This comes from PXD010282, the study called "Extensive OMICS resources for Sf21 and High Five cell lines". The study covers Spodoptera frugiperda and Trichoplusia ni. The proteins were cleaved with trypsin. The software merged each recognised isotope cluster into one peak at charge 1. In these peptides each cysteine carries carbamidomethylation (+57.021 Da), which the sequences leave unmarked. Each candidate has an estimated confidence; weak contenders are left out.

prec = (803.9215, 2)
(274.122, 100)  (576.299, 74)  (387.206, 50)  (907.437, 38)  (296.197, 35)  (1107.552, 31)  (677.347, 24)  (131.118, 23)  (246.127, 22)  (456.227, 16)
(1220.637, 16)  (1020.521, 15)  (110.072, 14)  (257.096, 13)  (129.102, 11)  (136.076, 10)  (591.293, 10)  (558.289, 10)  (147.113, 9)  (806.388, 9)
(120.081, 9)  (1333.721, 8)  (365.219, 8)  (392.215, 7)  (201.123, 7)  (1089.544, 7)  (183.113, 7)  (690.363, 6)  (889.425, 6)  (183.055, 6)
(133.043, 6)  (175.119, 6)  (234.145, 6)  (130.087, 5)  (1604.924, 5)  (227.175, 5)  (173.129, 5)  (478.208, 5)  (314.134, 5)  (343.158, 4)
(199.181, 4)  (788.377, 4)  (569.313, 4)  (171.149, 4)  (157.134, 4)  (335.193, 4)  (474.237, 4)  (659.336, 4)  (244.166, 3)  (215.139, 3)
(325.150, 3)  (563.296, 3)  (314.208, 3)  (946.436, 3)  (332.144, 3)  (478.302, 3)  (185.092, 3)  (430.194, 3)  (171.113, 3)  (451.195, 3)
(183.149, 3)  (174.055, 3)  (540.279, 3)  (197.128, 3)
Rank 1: ICLLSITETPSGTSK, 0.99
Modified residues: only the fixed ones; Formula: C68H119N17O25S; Intensity explained: 77%; Backbone bonds with an ion: 12 of 14; Observed mass: 1605.828 Da; Order taken from the database: I1-C2, P10-S11
Labelled peaks: 147.113 (y1) | 234.145 (y2) | 335.193 (y3) | 392.215 (y4) | 576.299 (y6) | 677.347 (y7) | 806.388 (y8) | 907.437 (y9) | 1020.521 (y10) | 1107.552 (y11) | 1220.637 (y12) | 1333.721 (y13) | 274.122 (b2) | 387.206 (b3) | 129.102 (y1-H2O) | 130.087 (y1-NH3) | 558.289 (y6-H2O) | 659.336 (y7-H2O) | 788.377 (y8-H2O) | 889.425 (y9-H2O) | 1089.544 (y11-H2O) | 569.313 (b5-H2O) | 246.127 (a2) | 173.129 (int(LS-CO)) | 183.113 (int(LS-H2O)) | 185.092 (int(PS)) | 197.128 (int(IT-H2O)) | 199.181 (int(LL-CO)) | 201.123 (int(LS)) | 215.139 (int(IT)) | 227.175 (int(LL)) | 296.197 (int(LLS-H2O)) | 314.134 (int(TET-H2O)) | 314.208 (int(LLS)) | 332.144 (int(TET)) | 343.158 (int(TPSG)) | 430.194 (int(PSGTS)) | 474.237 (int(CLLS)) | 133.043 (immonium C(cam))